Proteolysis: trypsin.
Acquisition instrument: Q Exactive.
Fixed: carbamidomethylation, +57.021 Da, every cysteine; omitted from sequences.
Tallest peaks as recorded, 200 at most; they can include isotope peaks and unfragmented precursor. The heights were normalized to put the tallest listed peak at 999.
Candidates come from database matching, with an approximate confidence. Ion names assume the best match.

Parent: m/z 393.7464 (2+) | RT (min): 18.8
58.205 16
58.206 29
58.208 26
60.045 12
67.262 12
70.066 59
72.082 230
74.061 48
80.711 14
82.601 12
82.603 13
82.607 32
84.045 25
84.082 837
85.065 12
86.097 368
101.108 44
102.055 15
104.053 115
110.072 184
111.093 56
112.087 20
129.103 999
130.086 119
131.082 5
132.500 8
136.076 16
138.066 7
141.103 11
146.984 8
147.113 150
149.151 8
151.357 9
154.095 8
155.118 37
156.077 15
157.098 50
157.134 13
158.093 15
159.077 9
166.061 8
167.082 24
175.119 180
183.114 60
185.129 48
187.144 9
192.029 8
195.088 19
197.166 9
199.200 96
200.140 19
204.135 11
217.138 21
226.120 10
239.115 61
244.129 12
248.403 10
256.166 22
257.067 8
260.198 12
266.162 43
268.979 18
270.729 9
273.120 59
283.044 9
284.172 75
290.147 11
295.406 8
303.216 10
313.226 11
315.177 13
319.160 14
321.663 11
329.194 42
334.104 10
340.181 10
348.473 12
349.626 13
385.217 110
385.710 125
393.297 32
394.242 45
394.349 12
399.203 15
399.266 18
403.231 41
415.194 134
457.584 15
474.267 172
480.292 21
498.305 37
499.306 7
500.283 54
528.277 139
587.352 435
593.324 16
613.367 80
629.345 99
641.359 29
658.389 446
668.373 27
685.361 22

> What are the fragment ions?
imm. K-NH3	84.082
imm. L/I	86.097
a1	101.108
imm. R-NH3	112.087
y1-NH3	158.093
y1	175.119
b2-NH3	183.114
b2	200.140
internal AIA	256.166
y2-NH3	273.120
y2	290.147
b3	313.226
y3-H2O	385.217
y3	403.231
y4	474.267
y5	587.352
y6-NH3	641.359
y6	658.389

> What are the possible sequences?
  KAIAIDR [high]

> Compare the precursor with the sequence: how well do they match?
m/z calculated: 393.7452. Resulting error: +2.9 ppm.